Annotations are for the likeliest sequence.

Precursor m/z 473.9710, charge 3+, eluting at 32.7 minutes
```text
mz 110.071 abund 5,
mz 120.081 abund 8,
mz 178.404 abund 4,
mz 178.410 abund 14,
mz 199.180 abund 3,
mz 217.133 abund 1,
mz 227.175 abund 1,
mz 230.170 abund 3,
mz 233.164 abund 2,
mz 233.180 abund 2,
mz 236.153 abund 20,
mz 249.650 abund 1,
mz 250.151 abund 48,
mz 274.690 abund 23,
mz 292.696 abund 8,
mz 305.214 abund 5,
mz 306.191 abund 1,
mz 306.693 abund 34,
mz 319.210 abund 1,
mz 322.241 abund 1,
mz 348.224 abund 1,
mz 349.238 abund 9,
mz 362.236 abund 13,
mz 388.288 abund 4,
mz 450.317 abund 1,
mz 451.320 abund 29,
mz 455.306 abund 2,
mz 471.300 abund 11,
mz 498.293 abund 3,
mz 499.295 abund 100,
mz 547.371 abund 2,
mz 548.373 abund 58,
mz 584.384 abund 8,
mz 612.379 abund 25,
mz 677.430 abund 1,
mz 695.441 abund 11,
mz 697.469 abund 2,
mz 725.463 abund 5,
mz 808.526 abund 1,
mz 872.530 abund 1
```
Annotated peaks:
imm H: 110.07
imm F: 120.08
internal LI-CO: 199.18
internal LI: 227.18
b2++: 250.15
y2++: 274.69
tag ion: 305.21
b3++: 306.69
y3++: 348.22
b1: 362.24
y1: 451.32
a2: 471.30
b2: 499.30
y2: 548.37
a3: 584.38
b3: 612.38
y3-H2O: 677.43
y3: 695.44
a4: 697.47
b4: 725.46
y4: 808.53
b5: 872.53
Proposed peptides: {"[TMTpro]-GHLIFPK[TMTpro]": "99%"}
Modifications: a TMTpro tag on the N-terminus and a TMTpro tag on K7; Error: +1.2 ppm; Intensity explained: 83%; Cleavages seen: 6 of 6; Protein's organism: Homo sapiens

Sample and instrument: This sample is of Homo sapiens origin. Conditions of this sample: strain: HCT116; material: cell lysate; extract: soluble fraction after 48-58 °C heat gradient; multiplexed treatments: water control, O-acetyl-ADP-ribose, ADP-ribose, nicotinamide, NAD, AMP (1 mM each). The peptides result from digestion with trypsin. Peptides were fragmented with HCD and the spectra were recorded on Orbitrap Fusion Lumos.